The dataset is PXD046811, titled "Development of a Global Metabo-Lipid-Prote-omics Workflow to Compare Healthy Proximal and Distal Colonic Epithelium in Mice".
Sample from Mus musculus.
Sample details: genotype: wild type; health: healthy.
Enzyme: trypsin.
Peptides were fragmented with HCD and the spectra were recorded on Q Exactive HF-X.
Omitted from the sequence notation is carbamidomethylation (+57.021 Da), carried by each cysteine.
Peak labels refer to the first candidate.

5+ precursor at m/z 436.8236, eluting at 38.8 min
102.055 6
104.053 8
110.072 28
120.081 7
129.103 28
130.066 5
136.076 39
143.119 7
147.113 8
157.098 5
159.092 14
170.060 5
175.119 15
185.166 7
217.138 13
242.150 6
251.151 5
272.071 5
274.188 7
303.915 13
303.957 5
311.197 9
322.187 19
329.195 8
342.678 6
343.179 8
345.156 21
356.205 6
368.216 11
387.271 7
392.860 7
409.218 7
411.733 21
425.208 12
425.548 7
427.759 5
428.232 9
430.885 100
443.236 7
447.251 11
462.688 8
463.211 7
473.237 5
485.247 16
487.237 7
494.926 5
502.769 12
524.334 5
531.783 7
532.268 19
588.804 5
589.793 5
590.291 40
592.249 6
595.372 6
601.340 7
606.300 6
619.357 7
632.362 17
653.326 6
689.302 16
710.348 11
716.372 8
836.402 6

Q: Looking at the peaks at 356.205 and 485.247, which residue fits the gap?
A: The gap equals 129.042 and corresponds to glutamate (E), which has a residue mass of 129.043.

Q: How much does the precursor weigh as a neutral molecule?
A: Using (m/z − 1.00728) × 5, the mass is 2179.082 Da.

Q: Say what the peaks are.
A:
102.06: imm(E)
110.07: imm(H)
159.09: imm(W)
175.12: y1
274.19: y2
311.20: y5²⁺
356.21: b3
368.22: y7²⁺
387.27: y3
411.73: y8²⁺
447.25: y9²⁺
485.25: b4
487.24: b8²⁺
502.77: y10-NH3²⁺
524.33: y4
836.40: b7

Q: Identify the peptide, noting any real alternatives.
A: ARQEVDHHWQASGGPHIVR
ID confidence: confident
Competing matches: none close

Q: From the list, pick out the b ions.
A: b3, b4, b7 and b8.

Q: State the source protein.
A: MAP kinase-activated protein kinase 3 (Mapkapk3, Q3UMW7), residues 83 to 101.

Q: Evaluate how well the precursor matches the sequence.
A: With a calculated m/z of 436.8229, the error comes to +1.5 ppm.

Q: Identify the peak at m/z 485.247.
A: m/z 485.247 is identified as b4, representing the first 4 residues (ARQE), charge 1+.